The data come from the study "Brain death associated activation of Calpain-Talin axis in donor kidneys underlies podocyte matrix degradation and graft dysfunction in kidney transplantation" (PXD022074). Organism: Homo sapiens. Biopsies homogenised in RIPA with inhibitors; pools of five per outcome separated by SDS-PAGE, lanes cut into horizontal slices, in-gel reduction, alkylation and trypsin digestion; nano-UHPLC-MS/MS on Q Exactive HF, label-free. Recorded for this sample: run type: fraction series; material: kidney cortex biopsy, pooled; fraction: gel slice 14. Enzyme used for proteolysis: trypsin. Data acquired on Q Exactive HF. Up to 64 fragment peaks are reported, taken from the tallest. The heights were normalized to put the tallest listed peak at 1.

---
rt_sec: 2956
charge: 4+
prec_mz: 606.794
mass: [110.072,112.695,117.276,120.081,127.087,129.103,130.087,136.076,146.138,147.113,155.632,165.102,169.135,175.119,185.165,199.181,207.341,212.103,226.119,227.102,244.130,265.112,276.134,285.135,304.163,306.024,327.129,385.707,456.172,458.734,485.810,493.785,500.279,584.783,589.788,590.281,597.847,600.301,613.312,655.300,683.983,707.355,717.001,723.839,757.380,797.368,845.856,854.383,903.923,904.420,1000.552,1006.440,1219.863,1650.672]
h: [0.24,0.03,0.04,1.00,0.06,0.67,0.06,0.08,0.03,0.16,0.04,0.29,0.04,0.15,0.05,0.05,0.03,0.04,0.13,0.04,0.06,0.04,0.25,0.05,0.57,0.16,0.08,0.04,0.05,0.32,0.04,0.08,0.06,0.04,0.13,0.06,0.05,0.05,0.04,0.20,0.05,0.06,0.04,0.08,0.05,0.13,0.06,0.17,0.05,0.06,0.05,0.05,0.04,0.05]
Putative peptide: FQVDKVNFHMFDVGGQRDER 99%
Monoisotopic mass: 2423.1441 Da
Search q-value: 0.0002
Precursor neutral mass: 2423.147 Da
Order not shown by the fragments: F1-Q2, D4-K5, F11-D12, V13-D18
Annotated peaks: 110.072 imm H | 120.081 imm F | 175.119 y1 | 244.130 DK internal | 276.134 b2 | 285.135 FH internal | 304.163 y2 | 458.734 y8^2 | 589.788 y10^2 | 655.300 y11^2 | 683.983 y17^3 | 717.001 y18^3 | 723.839 y12^2 | 797.368 y13^2 | 854.383 y14^2 | 903.923 y15^2 | 904.420 y15^2 iso1